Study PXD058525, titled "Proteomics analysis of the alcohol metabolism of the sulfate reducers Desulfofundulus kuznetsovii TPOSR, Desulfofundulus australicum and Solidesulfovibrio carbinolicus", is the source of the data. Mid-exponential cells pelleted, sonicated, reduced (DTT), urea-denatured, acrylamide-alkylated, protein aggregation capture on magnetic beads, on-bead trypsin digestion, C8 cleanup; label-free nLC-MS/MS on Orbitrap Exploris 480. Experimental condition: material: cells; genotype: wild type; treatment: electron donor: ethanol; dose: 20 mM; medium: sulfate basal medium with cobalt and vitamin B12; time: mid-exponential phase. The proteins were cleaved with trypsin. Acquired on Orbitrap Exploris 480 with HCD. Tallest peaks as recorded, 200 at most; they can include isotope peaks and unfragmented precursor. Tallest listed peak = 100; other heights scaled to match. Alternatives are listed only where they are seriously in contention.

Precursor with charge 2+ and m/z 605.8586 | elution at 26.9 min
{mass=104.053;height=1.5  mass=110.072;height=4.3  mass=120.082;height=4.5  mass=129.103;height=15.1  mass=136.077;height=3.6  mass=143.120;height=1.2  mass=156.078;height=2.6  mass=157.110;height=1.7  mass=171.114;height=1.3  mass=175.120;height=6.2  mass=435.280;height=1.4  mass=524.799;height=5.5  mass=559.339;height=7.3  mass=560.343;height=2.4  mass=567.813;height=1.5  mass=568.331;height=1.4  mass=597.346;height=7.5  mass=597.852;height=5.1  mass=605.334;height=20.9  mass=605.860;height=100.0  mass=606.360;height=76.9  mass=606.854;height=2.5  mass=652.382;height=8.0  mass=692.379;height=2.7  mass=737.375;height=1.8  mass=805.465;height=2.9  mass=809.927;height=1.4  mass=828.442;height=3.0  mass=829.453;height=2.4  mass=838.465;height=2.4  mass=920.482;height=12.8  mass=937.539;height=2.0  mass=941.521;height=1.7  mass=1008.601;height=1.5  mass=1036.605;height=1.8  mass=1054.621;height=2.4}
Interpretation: RLLPGDWVVR
ID confidence: firm, 99%
PTMs: none
Formula: C56H91N17O13
Theoretical neutral mass: 1209.6982 Da
Mass error: +3.6 ppm
Backbone bonds with an ion: 7 of 9
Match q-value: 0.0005
Interpreted peaks: 605.860 parent²⁺, 606.360 parent²⁺ 13C, 652.382 b6, 597.346 parent-NH3²⁺, 559.339 y4, 175.120 y1, 597.852 parent-NH3²⁺ 13C, 828.442 y7, 1054.621 y9, 838.465 b7, 560.343 y4 13C, 937.539 b8, 1036.605 b9, 941.521 y8, 157.110 y1-H2O, 1008.601 a9